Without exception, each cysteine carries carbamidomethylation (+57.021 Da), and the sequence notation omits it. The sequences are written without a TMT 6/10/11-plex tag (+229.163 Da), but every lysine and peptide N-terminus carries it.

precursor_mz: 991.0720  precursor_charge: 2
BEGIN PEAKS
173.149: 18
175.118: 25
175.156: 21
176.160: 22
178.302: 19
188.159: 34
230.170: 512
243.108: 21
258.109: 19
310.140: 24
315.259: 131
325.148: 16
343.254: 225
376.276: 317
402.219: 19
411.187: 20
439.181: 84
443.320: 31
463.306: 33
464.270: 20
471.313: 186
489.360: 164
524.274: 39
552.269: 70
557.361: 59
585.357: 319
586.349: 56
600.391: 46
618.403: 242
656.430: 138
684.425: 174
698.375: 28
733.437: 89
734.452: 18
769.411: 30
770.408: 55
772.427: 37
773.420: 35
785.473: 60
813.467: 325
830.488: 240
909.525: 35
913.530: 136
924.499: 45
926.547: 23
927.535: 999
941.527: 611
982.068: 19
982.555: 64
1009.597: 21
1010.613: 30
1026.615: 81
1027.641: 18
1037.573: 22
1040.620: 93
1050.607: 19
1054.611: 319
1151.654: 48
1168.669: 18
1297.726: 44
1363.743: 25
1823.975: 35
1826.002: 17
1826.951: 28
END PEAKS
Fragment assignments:
* 376.276 = y1 +K
* 489.360 = y2 +I
* 618.403 = y3 +E
* 733.437 = y4 +D
* 830.488 = y5 +P
* 927.535 = y6 +P
* 464.270 = y6++
* 1040.620 = y7 +L
* 1168.669 = y8 +Q
* 1297.726 = y9 +E
* 343.254 = b1 +L
* 471.313 = b2 +Q
* 585.357 = b3 +N
* 684.425 = b4 +V
* 813.467 = b5 +E
* 941.527 = b6 +Q
* 1054.611 = b7 +L
* 1151.654 = b8 +P
* 1363.743 = b10 +PD
* 600.391 = y3-H2O
* 909.525 = y6-H2O
* 924.499 = b6-NH3
* 315.259 = a1
* 443.320 = a2
* 557.361 = a3
* 656.430 = a4
* 785.473 = a5
* 913.530 = a6
* 1026.615 = a7
* 982.068 = p-H2O++
* 982.555 = p-NH3++
* 243.108 = int. QN
* 258.109 = int. EQ
* 310.140 = int. PPD
* 439.181 = int. PPDE
* 552.269 = int. PPDEI
* 230.170 = tag ion
Assignment: LQNVEQLPPDEIK (prob. 99%)
Modifications: only the fixed ones
Elemental formula: C83[13C]8H151N19[15N]2O27
Theoretical neutral mass: 1980.1297 Da
Precursor mass error: -0.1 ppm
Explained intensity: 89%
Cleavages seen: 12 of 12
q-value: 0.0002
Residues whose order the peaks leave open: none

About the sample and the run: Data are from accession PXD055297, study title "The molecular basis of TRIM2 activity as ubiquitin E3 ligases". Species in the dataset: Homo sapiens and Mus musculus. Experimental condition: method: TMT isobaric labelling, high pH reversed-phase fractionation, nanoLC-MS/MS DDA; fraction: fraction 10. The digest was prepared with trypsin. How were the ions fragmented? By HCD.